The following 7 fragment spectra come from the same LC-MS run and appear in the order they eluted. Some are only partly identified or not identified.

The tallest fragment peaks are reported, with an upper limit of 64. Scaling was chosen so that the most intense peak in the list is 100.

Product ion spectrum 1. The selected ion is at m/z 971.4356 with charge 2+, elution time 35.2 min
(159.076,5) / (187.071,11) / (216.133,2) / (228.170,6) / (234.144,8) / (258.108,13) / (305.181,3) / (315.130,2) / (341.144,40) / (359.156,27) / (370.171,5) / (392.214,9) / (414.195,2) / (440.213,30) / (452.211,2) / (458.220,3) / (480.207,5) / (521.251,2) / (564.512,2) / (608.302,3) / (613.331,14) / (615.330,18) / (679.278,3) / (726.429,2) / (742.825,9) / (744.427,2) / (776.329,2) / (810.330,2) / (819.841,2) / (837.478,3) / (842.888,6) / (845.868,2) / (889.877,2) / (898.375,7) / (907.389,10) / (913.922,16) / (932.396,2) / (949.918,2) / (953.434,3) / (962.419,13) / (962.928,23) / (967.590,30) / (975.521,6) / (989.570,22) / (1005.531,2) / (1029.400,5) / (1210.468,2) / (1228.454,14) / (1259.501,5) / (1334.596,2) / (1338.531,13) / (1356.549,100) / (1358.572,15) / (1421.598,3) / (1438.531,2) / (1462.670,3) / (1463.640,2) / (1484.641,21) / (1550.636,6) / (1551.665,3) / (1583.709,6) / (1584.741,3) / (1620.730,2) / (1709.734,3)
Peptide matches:
* DAATVKPTENNEEESASK + a sodium ion in place of a proton (+21.982 Da) (site open) - 90%
Assigned peaks: 234.144 -> y2 | 305.181 -> y3 | 392.214 -> y4 | 521.251 -> y5 | 1029.400 -> y9 | 1259.501 -> y11 | 1356.549 -> y12 | 1484.641 -> y13 | 742.825 -> y13++ | 1583.709 -> y14 | 842.888 -> y15++ | 913.922 -> y17++ | 187.071 -> b2 | 258.108 -> b3 | 359.156 -> b4 | 458.220 -> b5 | 1421.598 -> b13 | 1550.636 -> b14 | 898.375 -> b17++ | 216.133 -> y2-H2O | 1338.531 -> y12-H2O | 341.144 -> b4-H2O | 440.213 -> b5-H2O | 810.330 -> b15-H2O++ | 845.868 -> b16-H2O++ | 889.877 -> b17-NH3++ | 159.076 -> a2 | 962.419 -> prec-H2O++ | 962.928 -> prec-NH3++ | 228.170 -> VK internal

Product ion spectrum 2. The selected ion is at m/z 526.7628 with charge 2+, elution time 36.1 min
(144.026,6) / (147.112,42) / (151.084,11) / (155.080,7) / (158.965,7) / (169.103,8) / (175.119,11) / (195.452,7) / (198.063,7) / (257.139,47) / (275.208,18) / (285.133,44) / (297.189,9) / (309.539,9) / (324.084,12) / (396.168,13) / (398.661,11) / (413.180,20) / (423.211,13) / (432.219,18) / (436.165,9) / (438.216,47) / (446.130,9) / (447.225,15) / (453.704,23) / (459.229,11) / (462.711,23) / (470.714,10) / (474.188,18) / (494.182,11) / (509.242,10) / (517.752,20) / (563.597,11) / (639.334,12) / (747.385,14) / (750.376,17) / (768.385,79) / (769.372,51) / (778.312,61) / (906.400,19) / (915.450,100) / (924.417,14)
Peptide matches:
* HFELGGDKK plus a sodium ion in place of a proton (+21.982 Da), site not determined - 90%
Assigned peaks: 147.112 -> y1 | 275.208 -> y2 | 639.334 -> y6 | 768.385 -> y7 | 915.450 -> y8 | 285.133 -> b2 | 778.312 -> b7 | 906.400 -> b8 | 453.704 -> b8++ | 750.376 -> y7-H2O | 396.168 -> b3-H2O | 509.242 -> b4-H2O | 257.139 -> a2 | 517.752 -> prec-H2O++ | 447.225 -> FELG internal

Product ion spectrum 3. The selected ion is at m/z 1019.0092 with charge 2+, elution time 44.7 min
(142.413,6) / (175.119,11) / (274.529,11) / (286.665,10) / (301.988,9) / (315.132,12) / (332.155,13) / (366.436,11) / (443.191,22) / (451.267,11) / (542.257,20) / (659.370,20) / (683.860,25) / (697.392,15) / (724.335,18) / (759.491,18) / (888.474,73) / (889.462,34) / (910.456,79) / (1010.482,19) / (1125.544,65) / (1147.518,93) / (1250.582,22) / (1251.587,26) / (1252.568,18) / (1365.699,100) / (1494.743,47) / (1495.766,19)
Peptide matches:
* DAQQVEPEGQEKPSPAAVR at M+1 - 90%
PTMs: none
Elemental formula: C85H138N26O32
Protein's organism: Rattus norvegicus
Assigned peaks: 175.119 -> y1 | 697.392 -> y7 | 1365.699 -> y13 | 1494.743 -> y14 | 315.132 -> b3 | 443.191 -> b4 | 542.257 -> b5

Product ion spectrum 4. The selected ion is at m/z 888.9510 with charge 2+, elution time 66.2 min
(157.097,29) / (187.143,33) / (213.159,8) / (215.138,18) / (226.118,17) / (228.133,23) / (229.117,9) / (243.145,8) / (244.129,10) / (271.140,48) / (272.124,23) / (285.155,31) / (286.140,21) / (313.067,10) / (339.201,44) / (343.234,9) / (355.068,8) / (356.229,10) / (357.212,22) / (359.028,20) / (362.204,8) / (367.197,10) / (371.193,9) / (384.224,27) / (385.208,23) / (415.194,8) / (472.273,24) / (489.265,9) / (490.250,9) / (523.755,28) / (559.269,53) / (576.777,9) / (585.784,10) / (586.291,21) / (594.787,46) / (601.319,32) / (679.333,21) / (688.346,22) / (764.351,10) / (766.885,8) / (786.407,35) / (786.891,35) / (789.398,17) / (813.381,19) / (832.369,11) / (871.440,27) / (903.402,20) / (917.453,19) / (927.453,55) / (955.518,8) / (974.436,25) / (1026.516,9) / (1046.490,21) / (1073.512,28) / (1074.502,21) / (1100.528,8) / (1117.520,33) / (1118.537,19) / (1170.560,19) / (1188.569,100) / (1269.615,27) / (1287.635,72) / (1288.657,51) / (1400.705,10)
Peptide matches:
* TLKEESTQEAAVLN[Deamidated]GVS - 90%
* TLKEESTQEAAVLNGVS at M+1 - 5%
PTMs: deamidation on N14
Elemental formula: C74H125N19O31
Error: +4.8 ppm
Assigned peaks for the first candidate: 490.250 -> y5 | 215.138 -> b2 | 343.234 -> b3 | 472.273 -> b4 | 601.319 -> b5 | 688.346 -> b6 | 789.398 -> b7 | 917.453 -> b8 | 1046.490 -> b9 | 523.755 -> b9++ | 1117.520 -> b10 | 559.269 -> b10++ | 1188.569 -> b11 | 594.787 -> b11++ | 1287.635 -> b12 | 1400.705 -> b13 | 786.891 -> b15++ | 244.129 -> y3-H2O | 1100.528 -> b10-NH3 | 1170.560 -> b11-H2O | 585.784 -> b11-H2O++ | 1269.615 -> b12-H2O | 187.143 -> a2 | 157.097 -> GV internal | 213.159 -> VL internal | 229.117 -> LN[Deamidated] internal | 272.124 -> EAA internal | 286.140 -> LN[Deamidated]G internal | 371.193 -> EAAV internal | 385.208 -> VLN[Deamidated]G internal

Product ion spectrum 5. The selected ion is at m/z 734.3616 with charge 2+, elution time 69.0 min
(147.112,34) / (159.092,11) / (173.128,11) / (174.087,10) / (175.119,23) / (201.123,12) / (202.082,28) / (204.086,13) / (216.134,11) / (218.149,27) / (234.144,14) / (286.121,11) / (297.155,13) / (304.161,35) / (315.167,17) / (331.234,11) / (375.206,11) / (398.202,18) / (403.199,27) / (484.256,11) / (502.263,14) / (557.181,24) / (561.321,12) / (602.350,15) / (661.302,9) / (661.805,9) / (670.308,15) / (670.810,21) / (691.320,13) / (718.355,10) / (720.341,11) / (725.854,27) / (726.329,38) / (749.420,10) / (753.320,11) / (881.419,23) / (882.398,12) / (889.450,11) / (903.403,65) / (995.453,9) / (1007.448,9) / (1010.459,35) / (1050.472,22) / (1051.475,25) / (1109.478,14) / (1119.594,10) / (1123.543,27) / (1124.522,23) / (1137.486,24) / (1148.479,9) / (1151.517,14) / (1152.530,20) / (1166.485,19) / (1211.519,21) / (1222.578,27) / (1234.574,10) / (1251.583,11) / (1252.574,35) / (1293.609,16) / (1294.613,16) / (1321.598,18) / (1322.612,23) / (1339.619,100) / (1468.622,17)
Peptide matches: not identified

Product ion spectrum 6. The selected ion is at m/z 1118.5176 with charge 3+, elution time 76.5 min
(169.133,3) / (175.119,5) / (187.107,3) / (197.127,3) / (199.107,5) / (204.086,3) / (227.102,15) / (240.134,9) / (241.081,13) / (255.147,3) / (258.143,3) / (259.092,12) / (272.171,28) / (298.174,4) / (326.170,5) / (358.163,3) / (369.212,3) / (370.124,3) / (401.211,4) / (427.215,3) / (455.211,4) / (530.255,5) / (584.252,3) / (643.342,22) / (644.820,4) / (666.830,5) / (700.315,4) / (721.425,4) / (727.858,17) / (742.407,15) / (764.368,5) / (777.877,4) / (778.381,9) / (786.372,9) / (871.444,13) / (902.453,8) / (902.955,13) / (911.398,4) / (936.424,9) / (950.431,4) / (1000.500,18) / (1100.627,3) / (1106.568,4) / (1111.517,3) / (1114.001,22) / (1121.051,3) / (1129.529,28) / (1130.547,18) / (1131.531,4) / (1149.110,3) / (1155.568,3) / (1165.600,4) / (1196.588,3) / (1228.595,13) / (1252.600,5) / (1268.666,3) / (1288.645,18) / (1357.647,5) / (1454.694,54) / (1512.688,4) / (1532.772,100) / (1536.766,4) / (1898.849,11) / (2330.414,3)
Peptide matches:
* EKPVTAIQQEEEEEEEPEVEEEVIEEPR at M+1 - 85%
PTMs: none
Elemental formula: C141H222N34O60
Protein's organism: Rattus norvegicus
Assigned peaks: 175.119 -> y1 | 272.171 -> y2 | 401.211 -> y3 | 530.255 -> y4 | 643.342 -> y5 | 742.407 -> y6 | 871.444 -> y7 | 1000.500 -> y8 | 1129.529 -> y9 | 1228.595 -> y10 | 1357.647 -> y11 | 1454.694 -> y12 | 727.858 -> y12++ | 258.143 -> b2 | 1898.849 -> b16 | 255.147 -> y2-NH3 | 1111.517 -> y9-H2O | 240.134 -> b2-H2O | 721.425 -> b7-H2O | 1106.568 -> b10-H2O | 169.133 -> PV-CO internal | 197.127 -> PV internal | 199.107 -> EP-CO internal | 227.102 -> EP internal | 241.081 -> EE-H2O internal | 259.092 -> EE internal | 298.174 -> PVT internal | 326.170 -> PEV internal | 358.163 -> EVE internal | 369.212 -> PVTA internal | 455.211 -> EPEV internal | 584.252 -> PEVEE internal

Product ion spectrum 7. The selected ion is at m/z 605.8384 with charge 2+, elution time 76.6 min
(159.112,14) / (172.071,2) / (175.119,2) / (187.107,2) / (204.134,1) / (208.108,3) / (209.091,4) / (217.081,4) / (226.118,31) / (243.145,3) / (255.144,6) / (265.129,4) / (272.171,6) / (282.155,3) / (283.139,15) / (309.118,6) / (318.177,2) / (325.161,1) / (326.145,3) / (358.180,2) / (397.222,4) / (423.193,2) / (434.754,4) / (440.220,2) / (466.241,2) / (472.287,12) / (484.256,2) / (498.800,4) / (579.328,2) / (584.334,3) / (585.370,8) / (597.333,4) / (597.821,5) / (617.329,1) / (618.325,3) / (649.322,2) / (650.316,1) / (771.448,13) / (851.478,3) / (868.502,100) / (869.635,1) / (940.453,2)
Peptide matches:
* [Carbamyl]-GNKPWISLPR - 85%
PTMs: carbamylation on the N-terminus
Elemental formula: C55H87N17O14
Error: +0.3 ppm
Assigned peaks: 175.119 -> y1 | 272.171 -> y2 | 472.287 -> y4 | 585.370 -> y5 | 771.448 -> y6 | 868.502 -> y7 | 434.754 -> y7++ | 498.800 -> y8++ | 440.220 -> b4 | 255.144 -> y2-NH3 | 851.478 -> y7-NH3 | 325.161 -> b3-H2O | 326.145 -> b3-NH3 | 423.193 -> b4-NH3 | 243.145 -> NK internal | 397.222 -> PWI internal | 484.256 -> PWIS internal | 597.333 -> PWISL internal

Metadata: Organism: Rattus norvegicus. The study asks how the activated GLP-1 receptor in pancreatic beta cells links to mitochondrial remodelling. Anti-FLAG co-immunoprecipitates from rat INS-1 832/3 cells stably expressing SNAP/FLAG-tagged human GLP-1R were analysed by label-free LC-MS/MS to define receptor interactors under vehicle versus brief agonist stimulation. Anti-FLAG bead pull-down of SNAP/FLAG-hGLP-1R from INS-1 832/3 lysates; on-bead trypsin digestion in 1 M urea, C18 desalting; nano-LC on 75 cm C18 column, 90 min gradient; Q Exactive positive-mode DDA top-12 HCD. Sample conditions: material: beta cell line (insulinoma cells); extract: anti-FLAG co-immunoprecipitate, on-bead tryptic digest. Enzyme used for proteolysis: trypsin. Instrument: Q Exactive, HCD.